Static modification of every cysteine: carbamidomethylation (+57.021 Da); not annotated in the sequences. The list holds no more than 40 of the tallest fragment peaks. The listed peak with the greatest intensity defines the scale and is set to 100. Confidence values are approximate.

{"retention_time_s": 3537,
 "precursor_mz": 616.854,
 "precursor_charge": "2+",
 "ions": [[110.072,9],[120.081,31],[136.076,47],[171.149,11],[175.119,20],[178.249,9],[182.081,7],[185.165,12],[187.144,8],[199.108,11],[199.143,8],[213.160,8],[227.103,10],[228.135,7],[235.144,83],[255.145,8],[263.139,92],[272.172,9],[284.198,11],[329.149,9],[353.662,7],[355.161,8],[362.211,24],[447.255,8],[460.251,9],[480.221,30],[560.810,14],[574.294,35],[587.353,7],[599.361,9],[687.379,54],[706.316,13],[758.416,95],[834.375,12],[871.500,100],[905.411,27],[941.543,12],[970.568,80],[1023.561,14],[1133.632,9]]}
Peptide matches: {"VYVLAINTSPR": 0.99}
PTMs: none
Monoisotopic mass: 1231.6925 Da
Intensity explained: 72%
Bonds covered: 9 of 10
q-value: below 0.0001
Measured neutral mass: 1231.693 Da
Residues the ladder does not order: T8-S9
Fragment ions: {"y1": 175.119, "y2": 272.172, "y4": 460.251, "y5": 574.294, "y6": 687.379, "y7": 758.416, "y8": 871.500, "y9": 970.568, "y10": 1133.632, "b2": 263.139, "b3": 362.211, "y2-NH3": 255.145, "a2": 235.144, "int(VL-CO)": 185.165, "int(VL)": 213.160, "int(IN)": 228.135, "int(VLA)": 284.198, "immonium Y": 136.076}

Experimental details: Taxonomy: Moorella thermoacetica ATCC 39073. The sample: strain: ATCC 39073. Digest: trypsin. Setup: Orbitrap Fusion Lumos, HCD.